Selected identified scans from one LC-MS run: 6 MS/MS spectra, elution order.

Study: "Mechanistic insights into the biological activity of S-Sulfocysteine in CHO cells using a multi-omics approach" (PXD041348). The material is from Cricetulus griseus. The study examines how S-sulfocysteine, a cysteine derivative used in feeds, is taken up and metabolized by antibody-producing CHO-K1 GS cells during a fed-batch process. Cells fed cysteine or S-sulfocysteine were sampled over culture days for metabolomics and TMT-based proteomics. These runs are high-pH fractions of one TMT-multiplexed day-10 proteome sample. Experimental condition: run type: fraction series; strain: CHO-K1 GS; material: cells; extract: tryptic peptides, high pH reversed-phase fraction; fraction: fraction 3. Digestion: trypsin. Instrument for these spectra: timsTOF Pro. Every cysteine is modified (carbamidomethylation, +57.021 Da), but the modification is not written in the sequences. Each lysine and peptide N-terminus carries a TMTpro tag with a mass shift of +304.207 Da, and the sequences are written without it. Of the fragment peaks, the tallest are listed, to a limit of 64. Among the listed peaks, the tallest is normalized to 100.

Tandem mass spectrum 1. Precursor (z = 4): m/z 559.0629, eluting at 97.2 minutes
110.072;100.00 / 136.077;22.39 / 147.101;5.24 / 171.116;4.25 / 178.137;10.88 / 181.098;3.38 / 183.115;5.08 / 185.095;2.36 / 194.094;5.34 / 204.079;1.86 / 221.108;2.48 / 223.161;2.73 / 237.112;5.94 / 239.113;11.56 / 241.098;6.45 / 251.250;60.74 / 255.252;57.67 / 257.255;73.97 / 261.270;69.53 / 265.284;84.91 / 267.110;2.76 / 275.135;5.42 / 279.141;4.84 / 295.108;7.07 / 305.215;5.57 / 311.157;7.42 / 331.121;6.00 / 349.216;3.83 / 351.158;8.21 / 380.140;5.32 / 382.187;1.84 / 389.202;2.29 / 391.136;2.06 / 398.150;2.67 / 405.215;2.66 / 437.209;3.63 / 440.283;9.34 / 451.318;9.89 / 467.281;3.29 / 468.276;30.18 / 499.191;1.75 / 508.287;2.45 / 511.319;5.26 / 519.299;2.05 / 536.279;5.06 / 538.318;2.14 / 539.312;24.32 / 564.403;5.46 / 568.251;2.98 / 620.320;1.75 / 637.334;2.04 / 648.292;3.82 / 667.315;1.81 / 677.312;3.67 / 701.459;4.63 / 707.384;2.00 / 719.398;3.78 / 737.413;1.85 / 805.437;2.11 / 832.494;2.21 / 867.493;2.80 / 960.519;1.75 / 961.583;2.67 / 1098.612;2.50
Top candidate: YAPTEVGLHEMHIK
Conf.: firm
Close rivals: none close
Modified residues: only the fixed ones; Error: +0.1 ppm
Fragment annotation:
110.072;100.00 imm H / 136.077;22.39 imm Y / 147.101;5.24 ? / 171.116;4.25 ? / 178.137;10.88 ? / 181.098;3.38 ? / 183.115;5.08 ? / 185.095;2.36 ? / 194.094;5.34 ? / 204.079;1.86 ? / 221.108;2.48 ? / 223.161;2.73 ? / 237.112;5.94 ? / 239.113;11.56 ? / 241.098;6.45 ? / 251.250;60.74 ? / 255.252;57.67 ? / 257.255;73.97 ? / 261.270;69.53 ? / 265.284;84.91 ? / 267.110;2.76 ? / 275.135;5.42 ? / 279.141;4.84 ? / 295.108;7.07 ? / 305.215;5.57 whole tag / 311.157;7.42 ? / 331.121;6.00 ? / 349.216;3.83 ? / 351.158;8.21 ? / 380.140;5.32 HEM-H2O internal / 382.187;1.84 MHI internal / 389.202;2.29 ? / 391.136;2.06 ? / 398.150;2.67 HEM internal / 405.215;2.66 ? / 437.209;3.63 GLHE internal / 440.283;9.34 a1 / 451.318;9.89 y1 / 467.281;3.29 ? / 468.276;30.18 b1 / 499.191;1.75 ? / 508.287;2.45 ? / 511.319;5.26 a2 / 519.299;2.05 ? / 536.279;5.06 ? / 538.318;2.14 ? / 539.312;24.32 b2 / 564.403;5.46 y2 / 568.251;2.98 ? / 620.320;1.75 ? / 637.334;2.04 ? / 648.292;3.82 ? / 667.315;1.81 ? / 677.312;3.67 ? / 701.459;4.63 y3 / 707.384;2.00 ? / 719.398;3.78 b4-H2O / 737.413;1.85 b4 / 805.437;2.11 ? / 832.494;2.21 y4 / 867.493;2.80 ? / 960.519;1.75 ? / 961.583;2.67 ? / 1098.612;2.50 ?

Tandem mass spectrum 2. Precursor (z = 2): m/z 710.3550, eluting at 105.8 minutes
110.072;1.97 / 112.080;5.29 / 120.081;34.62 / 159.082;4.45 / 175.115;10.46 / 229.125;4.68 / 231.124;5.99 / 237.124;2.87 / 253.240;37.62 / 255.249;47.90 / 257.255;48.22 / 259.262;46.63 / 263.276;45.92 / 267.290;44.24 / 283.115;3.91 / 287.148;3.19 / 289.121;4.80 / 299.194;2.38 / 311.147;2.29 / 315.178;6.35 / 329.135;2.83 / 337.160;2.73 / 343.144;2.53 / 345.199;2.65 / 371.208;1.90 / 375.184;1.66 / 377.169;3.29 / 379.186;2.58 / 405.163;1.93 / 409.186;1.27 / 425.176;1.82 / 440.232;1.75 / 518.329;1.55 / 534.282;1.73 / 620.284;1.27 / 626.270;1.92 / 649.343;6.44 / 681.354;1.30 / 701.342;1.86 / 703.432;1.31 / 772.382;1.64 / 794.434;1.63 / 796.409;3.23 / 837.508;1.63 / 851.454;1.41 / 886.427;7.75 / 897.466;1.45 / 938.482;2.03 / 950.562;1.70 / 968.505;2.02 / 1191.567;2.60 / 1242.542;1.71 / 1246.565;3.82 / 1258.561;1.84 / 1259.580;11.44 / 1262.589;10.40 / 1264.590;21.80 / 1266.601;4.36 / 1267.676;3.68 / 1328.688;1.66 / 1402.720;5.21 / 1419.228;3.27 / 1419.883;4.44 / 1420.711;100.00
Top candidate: NDFLGSFCR
Conf.: good
Close rivals: none close
Modified residues: only the fixed ones; Error: +1.2 ppm
Fragment annotation:
110.072;1.97 ? / 112.080;5.29 ? / 120.081;34.62 imm F / 159.082;4.45 ? / 175.115;10.46 ? / 229.125;4.68 ? / 231.124;5.99 ? / 237.124;2.87 ? / 253.240;37.62 ? / 255.249;47.90 ? / 257.255;48.22 ? / 259.262;46.63 ? / 263.276;45.92 ? / 267.290;44.24 ? / 283.115;3.91 ? / 287.148;3.19 ? / 289.121;4.80 ? / 299.194;2.38 ? / 311.147;2.29 ? / 315.178;6.35 ? / 329.135;2.83 ? / 337.160;2.73 ? / 343.144;2.53 ? / 345.199;2.65 ? / 371.208;1.90 ? / 375.184;1.66 ? / 377.169;3.29 ? / 379.186;2.58 ? / 405.163;1.93 ? / 409.186;1.27 ? / 425.176;1.82 ? / 440.232;1.75 ? / 518.329;1.55 ? / 534.282;1.73 b2 / 620.284;1.27 ? / 626.270;1.92 y5 / 649.343;6.44 ? / 681.354;1.30 b3 / 701.342;1.86 prec-H2O(2+) / 703.432;1.31 ? / 772.382;1.64 ? / 794.434;1.63 b4 / 796.409;3.23 ? / 837.508;1.63 ? / 851.454;1.41 b5 / 886.427;7.75 y7 / 897.466;1.45 ? / 938.482;2.03 b6 / 950.562;1.70 ? / 968.505;2.02 ? / 1191.567;2.60 ? / 1242.542;1.71 ? / 1246.565;3.82 ? / 1258.561;1.84 ? / 1259.580;11.44 ? / 1262.589;10.40 ? / 1264.590;21.80 ? / 1266.601;4.36 ? / 1267.676;3.68 ? / 1328.688;1.66 ? / 1402.720;5.21 ? / 1419.228;3.27 ? / 1419.883;4.44 ? / 1420.711;100.00 ?

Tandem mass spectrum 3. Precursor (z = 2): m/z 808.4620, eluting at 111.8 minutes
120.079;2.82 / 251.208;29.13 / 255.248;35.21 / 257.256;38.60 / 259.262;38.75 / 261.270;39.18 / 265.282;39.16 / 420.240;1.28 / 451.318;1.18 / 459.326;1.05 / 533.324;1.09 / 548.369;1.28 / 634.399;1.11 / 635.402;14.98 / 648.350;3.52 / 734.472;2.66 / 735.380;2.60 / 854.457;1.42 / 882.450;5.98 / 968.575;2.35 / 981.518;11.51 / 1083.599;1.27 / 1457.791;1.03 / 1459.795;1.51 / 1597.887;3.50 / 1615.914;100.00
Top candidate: DIDSFVPSK
Conf.: good
Close rivals: none close
Modified residues: only the fixed ones; Error: -1.2 ppm; Protein match: Acetyltransferase component of pyruvate dehydrogenase complex (Dlat, G3H2H5)
Fragment annotation:
120.079;2.82 imm F / 251.208;29.13 ? / 255.248;35.21 ? / 257.256;38.60 ? / 259.262;38.75 ? / 261.270;39.18 ? / 265.282;39.16 ? / 420.240;1.28 b1 / 451.318;1.18 y1 / 459.326;1.05 ? / 533.324;1.09 b2 / 548.369;1.28 ? / 634.399;1.11 ? / 635.402;14.98 y3 / 648.350;3.52 b3 / 734.472;2.66 y4 / 735.380;2.60 b4 / 854.457;1.42 a5 / 882.450;5.98 b5 / 968.575;2.35 y6 / 981.518;11.51 b6 / 1083.599;1.27 y7 / 1457.791;1.03 ? / 1459.795;1.51 ? / 1597.887;3.50 ? / 1615.914;100.00 prec

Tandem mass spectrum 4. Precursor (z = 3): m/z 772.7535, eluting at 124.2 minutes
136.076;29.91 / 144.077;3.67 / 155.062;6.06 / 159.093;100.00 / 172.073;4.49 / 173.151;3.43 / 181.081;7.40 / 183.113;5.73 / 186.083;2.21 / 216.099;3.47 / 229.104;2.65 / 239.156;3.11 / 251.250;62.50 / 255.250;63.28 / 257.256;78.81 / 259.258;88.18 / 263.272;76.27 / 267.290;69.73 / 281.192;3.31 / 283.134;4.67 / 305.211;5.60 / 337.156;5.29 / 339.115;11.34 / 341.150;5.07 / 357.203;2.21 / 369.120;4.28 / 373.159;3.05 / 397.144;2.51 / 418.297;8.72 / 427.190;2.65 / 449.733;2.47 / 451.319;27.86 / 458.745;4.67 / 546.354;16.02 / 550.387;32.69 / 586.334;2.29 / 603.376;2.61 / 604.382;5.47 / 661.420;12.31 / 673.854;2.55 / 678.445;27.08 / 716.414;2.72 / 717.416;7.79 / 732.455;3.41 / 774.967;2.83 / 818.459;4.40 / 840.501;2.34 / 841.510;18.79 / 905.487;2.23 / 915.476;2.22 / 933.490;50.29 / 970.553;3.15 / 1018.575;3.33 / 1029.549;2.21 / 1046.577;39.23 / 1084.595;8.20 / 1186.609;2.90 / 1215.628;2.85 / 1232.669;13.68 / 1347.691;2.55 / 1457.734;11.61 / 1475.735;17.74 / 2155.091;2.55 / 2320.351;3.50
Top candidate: LQGNTDLWNEYQVK
Conf.: firm
Close rivals: none close
Modified residues: only the fixed ones; Error: -0.9 ppm; Protein match: EPM2A-interacting protein 1 (Epm2aip1, G3HTA6)
Fragment annotation:
136.076;29.91 imm Y / 144.077;3.67 GN-CO internal / 155.062;6.06 ? / 159.093;100.00 imm W / 172.073;4.49 GN internal / 173.151;3.43 ? / 181.081;7.40 ? / 183.113;5.73 ? / 186.083;2.21 ? / 216.099;3.47 NT internal / 229.104;2.65 ? / 239.156;3.11 ? / 251.250;62.50 ? / 255.250;63.28 ? / 257.256;78.81 ? / 259.258;88.18 ? / 263.272;76.27 ? / 267.290;69.73 ? / 281.192;3.31 ? / 283.134;4.67 ? / 305.211;5.60 whole tag / 337.156;5.29 ? / 339.115;11.34 ? / 341.150;5.07 ? / 357.203;2.21 ? / 369.120;4.28 ? / 373.159;3.05 ? / 397.144;2.51 ? / 418.297;8.72 b1 / 427.190;2.65 ? / 449.733;2.47 ? / 451.319;27.86 y1 / 458.745;4.67 ? / 546.354;16.02 b2 / 550.387;32.69 y2 / 586.334;2.29 ? / 603.376;2.61 b3 / 604.382;5.47 ? / 661.420;12.31 y3-NH3 / 673.854;2.55 ? / 678.445;27.08 y3 / 716.414;2.72 ? / 717.416;7.79 b4 / 732.455;3.41 ? / 774.967;2.83 ? / 818.459;4.40 b5 / 840.501;2.34 ? / 841.510;18.79 y4 / 905.487;2.23 ? / 915.476;2.22 b6-H2O / 933.490;50.29 b6 / 970.553;3.15 y5 / 1018.575;3.33 ? / 1029.549;2.21 b7-NH3 / 1046.577;39.23 b7 / 1084.595;8.20 y6 / 1186.609;2.90 ? / 1215.628;2.85 b8-NH3 / 1232.669;13.68 b8 / 1347.691;2.55 ? / 1457.734;11.61 b10-H2O / 1475.735;17.74 b10 / 2155.091;2.55 ? / 2320.351;3.50 ?

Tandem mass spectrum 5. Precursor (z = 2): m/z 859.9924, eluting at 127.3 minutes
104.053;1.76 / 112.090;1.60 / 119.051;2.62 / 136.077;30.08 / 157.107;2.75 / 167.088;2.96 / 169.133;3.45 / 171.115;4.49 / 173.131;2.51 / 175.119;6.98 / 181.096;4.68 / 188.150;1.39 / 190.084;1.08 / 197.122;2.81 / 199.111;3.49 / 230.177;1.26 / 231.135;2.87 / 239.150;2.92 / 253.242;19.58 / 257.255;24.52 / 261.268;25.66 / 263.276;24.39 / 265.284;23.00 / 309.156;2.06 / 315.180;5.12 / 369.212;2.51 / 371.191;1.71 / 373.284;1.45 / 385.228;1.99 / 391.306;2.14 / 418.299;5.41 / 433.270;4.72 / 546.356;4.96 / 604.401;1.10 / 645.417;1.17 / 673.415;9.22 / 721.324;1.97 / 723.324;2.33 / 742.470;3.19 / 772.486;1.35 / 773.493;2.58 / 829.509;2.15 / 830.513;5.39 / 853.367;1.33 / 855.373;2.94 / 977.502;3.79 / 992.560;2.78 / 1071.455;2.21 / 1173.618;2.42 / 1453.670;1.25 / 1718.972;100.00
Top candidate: QLPVPESITGFAR
Conf.: good
Close rivals: none close
Modified residues: only the fixed ones; Error: +0.9 ppm; Protein match: CDGSH iron-sulfur domain-containing protein 2 (Cisd2, A0A3L7IDG1)
Fragment annotation:
104.053;1.76 ? / 112.090;1.60 ? / 119.051;2.62 ? / 136.077;30.08 ? / 157.107;2.75 y1-H2O / 167.088;2.96 ? / 169.133;3.45 ? / 171.115;4.49 ? / 173.131;2.51 ? / 175.119;6.98 y1 / 181.096;4.68 ? / 188.150;1.39 ? / 190.084;1.08 ? / 197.122;2.81 ? / 199.111;3.49 ? / 230.177;1.26 ? / 231.135;2.87 ? / 239.150;2.92 ? / 253.242;19.58 ? / 257.255;24.52 ? / 261.268;25.66 ? / 263.276;24.39 ? / 265.284;23.00 ? / 309.156;2.06 ? / 315.180;5.12 ? / 369.212;2.51 ? / 371.191;1.71 ? / 373.284;1.45 ? / 385.228;1.99 ? / 391.306;2.14 ? / 418.299;5.41 ? / 433.270;4.72 b1 / 546.356;4.96 b2 / 604.401;1.10 ? / 645.417;1.17 ? / 673.415;9.22 ? / 721.324;1.97 ? / 723.324;2.33 ? / 742.470;3.19 b4 / 772.486;1.35 ? / 773.493;2.58 ? / 829.509;2.15 ? / 830.513;5.39 ? / 853.367;1.33 ? / 855.373;2.94 ? / 977.502;3.79 y9 / 992.560;2.78 ? / 1071.455;2.21 ? / 1173.618;2.42 y11 / 1453.670;1.25 ? / 1718.972;100.00 prec

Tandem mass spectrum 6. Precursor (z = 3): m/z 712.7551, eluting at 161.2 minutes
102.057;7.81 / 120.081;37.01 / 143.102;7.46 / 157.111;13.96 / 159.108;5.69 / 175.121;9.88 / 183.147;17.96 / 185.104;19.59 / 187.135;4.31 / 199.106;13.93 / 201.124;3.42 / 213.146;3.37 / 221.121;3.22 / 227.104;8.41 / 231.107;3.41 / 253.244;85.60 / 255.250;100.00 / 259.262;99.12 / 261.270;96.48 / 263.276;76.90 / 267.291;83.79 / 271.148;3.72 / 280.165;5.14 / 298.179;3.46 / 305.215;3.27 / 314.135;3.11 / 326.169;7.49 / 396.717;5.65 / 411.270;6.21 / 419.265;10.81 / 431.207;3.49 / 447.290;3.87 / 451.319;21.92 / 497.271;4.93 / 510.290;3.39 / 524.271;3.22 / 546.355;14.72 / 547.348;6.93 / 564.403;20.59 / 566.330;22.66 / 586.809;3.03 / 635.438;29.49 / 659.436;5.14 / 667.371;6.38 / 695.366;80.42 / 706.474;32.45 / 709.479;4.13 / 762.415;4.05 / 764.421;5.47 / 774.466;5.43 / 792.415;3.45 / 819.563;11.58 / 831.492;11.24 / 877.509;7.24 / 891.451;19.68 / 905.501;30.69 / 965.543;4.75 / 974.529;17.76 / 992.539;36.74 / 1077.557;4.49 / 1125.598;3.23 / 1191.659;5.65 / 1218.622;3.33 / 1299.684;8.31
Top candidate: NFEPLSPEVLAALK
Conf.: firm
Close rivals: none close
Modified residues: only the fixed ones; Error: -2.5 ppm
Fragment annotation:
102.057;7.81 ? / 120.081;37.01 imm F / 143.102;7.46 ? / 157.111;13.96 ? / 159.108;5.69 ? / 175.121;9.88 ? / 183.147;17.96 ? / 185.104;19.59 ? / 187.135;4.31 ? / 199.106;13.93 ? / 201.124;3.42 ? / 213.146;3.37 ? / 221.121;3.22 ? / 227.104;8.41 ? / 231.107;3.41 ? / 253.244;85.60 ? / 255.250;100.00 ? / 259.262;99.12 ? / 261.270;96.48 ? / 263.276;76.90 ? / 267.291;83.79 ? / 271.148;3.72 ? / 280.165;5.14 ? / 298.179;3.46 ? / 305.215;3.27 whole tag / 314.135;3.11 SPE internal / 326.169;7.49 PEV internal / 396.717;5.65 ? / 411.270;6.21 ? / 419.265;10.81 b1 / 431.207;3.49 ? / 447.290;3.87 ? / 451.319;21.92 y1 / 497.271;4.93 ? / 510.290;3.39 PEVLA internal / 524.271;3.22 PLSPE internal / 546.355;14.72 ? / 547.348;6.93 ? / 564.403;20.59 y2 / 566.330;22.66 b2 / 586.809;3.03 ? / 635.438;29.49 y3 / 659.436;5.14 ? / 667.371;6.38 a3 / 695.366;80.42 b3 / 706.474;32.45 y4 / 709.479;4.13 ? / 762.415;4.05 ? / 764.421;5.47 a4 / 774.466;5.43 ? / 792.415;3.45 b4 / 819.563;11.58 y5 / 831.492;11.24 ? / 877.509;7.24 a5 / 891.451;19.68 ? / 905.501;30.69 b5 / 965.543;4.75 ? / 974.529;17.76 b6-H2O / 992.539;36.74 b6 / 1077.557;4.49 ? / 1125.598;3.23 ? / 1191.659;5.65 ? / 1218.622;3.33 b8 / 1299.684;8.31 b9-H2O
Likely co-fragmented peptide: AAVLDGILSVESQASTIR, charge 3, m/z 712.07; its peaks: b2 447.29, b3 546.36, b4 659.44, b5 774.47, b6 831.49, y8 891.45, y10 1077.56